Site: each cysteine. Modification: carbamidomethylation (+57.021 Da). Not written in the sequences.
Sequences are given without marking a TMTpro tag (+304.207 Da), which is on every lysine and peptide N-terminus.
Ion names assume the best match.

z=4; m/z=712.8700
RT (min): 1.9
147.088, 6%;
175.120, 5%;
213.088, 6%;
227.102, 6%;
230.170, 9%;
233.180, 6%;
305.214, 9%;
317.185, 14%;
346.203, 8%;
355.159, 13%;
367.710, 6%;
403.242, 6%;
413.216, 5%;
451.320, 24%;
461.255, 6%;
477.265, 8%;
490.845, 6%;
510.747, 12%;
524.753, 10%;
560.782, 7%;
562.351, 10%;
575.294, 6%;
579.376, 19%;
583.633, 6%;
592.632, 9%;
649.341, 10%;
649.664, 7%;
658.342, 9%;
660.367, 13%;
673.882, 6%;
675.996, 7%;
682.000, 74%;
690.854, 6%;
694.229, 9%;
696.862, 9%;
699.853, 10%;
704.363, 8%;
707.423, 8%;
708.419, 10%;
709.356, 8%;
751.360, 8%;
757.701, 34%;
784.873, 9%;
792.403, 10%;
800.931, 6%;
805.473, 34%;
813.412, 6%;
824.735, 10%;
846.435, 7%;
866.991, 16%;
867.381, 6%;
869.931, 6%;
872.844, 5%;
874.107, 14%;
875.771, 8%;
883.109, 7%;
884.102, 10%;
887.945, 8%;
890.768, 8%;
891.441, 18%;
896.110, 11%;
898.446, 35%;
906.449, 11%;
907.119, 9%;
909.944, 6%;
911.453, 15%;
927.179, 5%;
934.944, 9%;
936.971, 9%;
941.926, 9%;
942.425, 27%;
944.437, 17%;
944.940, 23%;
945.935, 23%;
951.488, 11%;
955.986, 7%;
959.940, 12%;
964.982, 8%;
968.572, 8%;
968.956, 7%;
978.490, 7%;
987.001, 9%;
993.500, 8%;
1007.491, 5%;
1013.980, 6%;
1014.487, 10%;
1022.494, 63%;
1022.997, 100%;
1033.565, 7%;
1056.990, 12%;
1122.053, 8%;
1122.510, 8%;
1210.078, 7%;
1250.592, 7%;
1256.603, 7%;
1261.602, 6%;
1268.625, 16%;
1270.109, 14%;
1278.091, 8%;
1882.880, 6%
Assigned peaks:
mz,ion
451.320,y1
579.376,y2
708.419,y3
805.473,y4
403.242,y4 2+
477.265,b2
317.185,b3 2+
891.441,b5
510.747,b6 2+
887.945,b13 2+
964.982,b15 2+
1022.494,b16 2+
682.000,b16 3+
562.351,y2-NH3
346.203,y3-NH3 2+
792.403,b11-NH3 2+
955.986,b15-H2O 2+
1013.980,b16-NH3 2+
355.159,int. PEQ
305.214,intact tag
1014.487,b16-NH3 2+ 13C
1022.997,b16 2+ 13C
Best hit: GDREEEVERPVSSPGDPEQK (0.99)
Modified residues: only the fixed ones
Bonds covered: 10 of 19
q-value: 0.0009

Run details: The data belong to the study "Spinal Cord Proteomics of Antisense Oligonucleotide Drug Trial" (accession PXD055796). Derived from Homo sapiens. Recorded for this sample: run type: fraction series; material: spinal cord tissue; extract: high-pH reversed-phase peptide fraction; fraction: 25. Digestion enzyme: trypsin. MS/MS on Orbitrap Astral, fragmentation by HCD.